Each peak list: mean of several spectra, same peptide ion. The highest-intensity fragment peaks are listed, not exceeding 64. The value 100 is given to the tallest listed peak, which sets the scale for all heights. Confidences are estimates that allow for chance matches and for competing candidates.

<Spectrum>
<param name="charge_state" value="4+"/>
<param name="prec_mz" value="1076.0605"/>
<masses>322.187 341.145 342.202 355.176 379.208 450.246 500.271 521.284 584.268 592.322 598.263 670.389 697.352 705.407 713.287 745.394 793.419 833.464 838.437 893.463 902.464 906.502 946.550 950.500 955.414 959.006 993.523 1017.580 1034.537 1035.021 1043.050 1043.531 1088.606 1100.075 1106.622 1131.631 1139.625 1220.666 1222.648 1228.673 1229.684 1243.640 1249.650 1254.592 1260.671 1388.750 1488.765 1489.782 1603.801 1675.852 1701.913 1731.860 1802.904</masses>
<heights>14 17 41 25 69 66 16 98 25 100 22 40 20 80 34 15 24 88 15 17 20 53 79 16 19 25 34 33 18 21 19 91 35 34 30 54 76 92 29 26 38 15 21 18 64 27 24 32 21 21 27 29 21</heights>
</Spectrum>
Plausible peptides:
* TITPATHAISINPATGEQLSVLPWAGADDIENALQLAAAGFR (0.99)
Mods: none
Chemical formula: C191H302N52O61
Monoisotopic mass: 4300.2128 Da
Cleavages seen: 27 of 41
Order taken from the database: T1-A8, P13-A14, G16-E17, S20-V21, P23-W24, G26-A27, D29-I30, F41-R42
Marked peaks: y6 (592.322); y5 (521.284); b12 (1220.666); y20(2+) (1043.531); y8 (833.464); y7 (705.407); y9 (946.550); y3 (379.208); y4 (450.246); y12 (1260.671); y11 (1131.631); b9 (906.502); b11-18 (1088.606); b10 (993.523); y21(2+) (1100.075); y10 (1017.580); b15 (1489.782); b11 (1106.622); y17 (1731.860); b14 (1388.750); int. PWA (355.176); int. PATGEQ (584.268); b19(2+) (959.006); y14 (1488.765); b8 (793.419); int. PWAGAD (598.263); y24(2+) (1249.650); b17 (1675.852); y20-17(2+) (1035.021); y18 (1802.904); y15 (1603.801); b18(2+) (902.464); b21-18(2+) (1043.050); b18-18(2+) (893.463); b19-17(2+) (950.500); b17(2+) (838.437); y12-17 (1243.640); b15(2+) (745.394); y2 (322.187)

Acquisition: Source organism: Escherichia coli. Fragment ions were generated by HCD.